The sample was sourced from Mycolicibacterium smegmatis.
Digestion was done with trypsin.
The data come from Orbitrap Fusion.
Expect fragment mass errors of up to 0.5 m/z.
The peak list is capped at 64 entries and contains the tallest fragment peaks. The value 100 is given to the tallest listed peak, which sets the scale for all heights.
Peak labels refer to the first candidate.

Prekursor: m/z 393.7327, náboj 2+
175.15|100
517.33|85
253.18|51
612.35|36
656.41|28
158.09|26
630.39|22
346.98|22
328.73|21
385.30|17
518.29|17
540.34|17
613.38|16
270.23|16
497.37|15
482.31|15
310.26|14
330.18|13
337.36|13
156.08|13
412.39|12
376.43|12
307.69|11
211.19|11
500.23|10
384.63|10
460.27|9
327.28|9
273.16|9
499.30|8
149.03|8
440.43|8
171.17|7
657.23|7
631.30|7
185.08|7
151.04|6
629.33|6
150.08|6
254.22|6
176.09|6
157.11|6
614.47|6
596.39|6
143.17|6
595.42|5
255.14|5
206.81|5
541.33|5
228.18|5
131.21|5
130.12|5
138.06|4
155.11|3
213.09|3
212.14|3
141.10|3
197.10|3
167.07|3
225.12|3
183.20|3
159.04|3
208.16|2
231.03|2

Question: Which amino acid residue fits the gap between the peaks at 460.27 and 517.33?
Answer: Difference 57.06, in line with glycine (G) (residue mass 57.02).

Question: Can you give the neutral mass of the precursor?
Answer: Taking the proton mass 1.00728 off the m/z and then multiplying by 2 gives 785.451 Da.

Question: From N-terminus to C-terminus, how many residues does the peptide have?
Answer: Residue count: 7.

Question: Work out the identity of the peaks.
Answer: 158.09 (y1-NH3); 175.15 (y1); 253.18 (b2-NH3); 270.23 (b2); 273.16 (y2-NH3); 310.26 (b3-NH3); 327.28 (b3); 330.18 (y3-NH3); 337.36 (y6 2+); 384.63 (parent-H2O 2+); 440.43 (b4); 460.27 (y4); 497.37 (b5); 499.30 (y5-H2O); 500.23 (y5-NH3); 517.33 (y5); 518.29 (y5 isotope); 595.42 (b6-NH3); 612.35 (b6); 613.38 (b6 isotope); 656.41 (y6-NH3); 657.23 (y6-NH3 isotope)

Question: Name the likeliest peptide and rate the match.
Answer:
1) LRGLGDR (confidence 99%)

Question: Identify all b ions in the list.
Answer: b2, b3, b4, b5 and b6.

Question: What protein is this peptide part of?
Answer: Integration host factor (mIHF, A0QWS8), residues 87 to 93.